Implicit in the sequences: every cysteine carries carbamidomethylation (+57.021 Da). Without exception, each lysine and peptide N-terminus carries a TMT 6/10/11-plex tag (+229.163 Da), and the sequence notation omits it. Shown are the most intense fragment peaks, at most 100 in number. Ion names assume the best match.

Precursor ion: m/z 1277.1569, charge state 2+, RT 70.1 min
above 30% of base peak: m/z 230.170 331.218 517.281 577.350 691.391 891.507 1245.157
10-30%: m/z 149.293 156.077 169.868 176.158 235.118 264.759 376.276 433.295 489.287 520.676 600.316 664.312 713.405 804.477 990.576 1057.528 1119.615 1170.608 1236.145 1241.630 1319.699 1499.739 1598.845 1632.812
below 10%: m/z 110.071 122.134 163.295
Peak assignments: y1 (376.276), y2 (433.295), y4 (577.350), y5 (691.391), y6 (804.477), y7 (891.507), y8 (990.576), y9 (1119.615), y11 (1319.699), b1 (331.218), b3 (517.281), b4 (664.312), b4-CH4SO (600.316), b5-CH4SO (713.405), b9-CH4SO (1057.528), b13-CH4SO (1499.739), a3 (489.287), precursor-CH4SO++ (1245.157), tag ion (230.170)
Possible peptides: {"TADM(+15.99)LGSAELAEEVSLNGSGK": "confident"}
PTMs: oxidation on M4
Theoretical neutral mass: 2552.3045 Da
Precursor error: -2.1 ppm
Explained intensity: 77%
Cleavages seen: 12 of 20
Order taken from the database: A2-D3, L5-L10, A11-E12, G18-S19

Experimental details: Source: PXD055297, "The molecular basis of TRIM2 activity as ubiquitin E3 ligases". The study covers Homo sapiens and Mus musculus. Sample conditions: method: TMT isobaric labelling, high pH reversed-phase fractionation, nanoLC-MS/MS DDA; fraction: fraction 10. Digestion enzyme: trypsin. Fragmentation = HCD.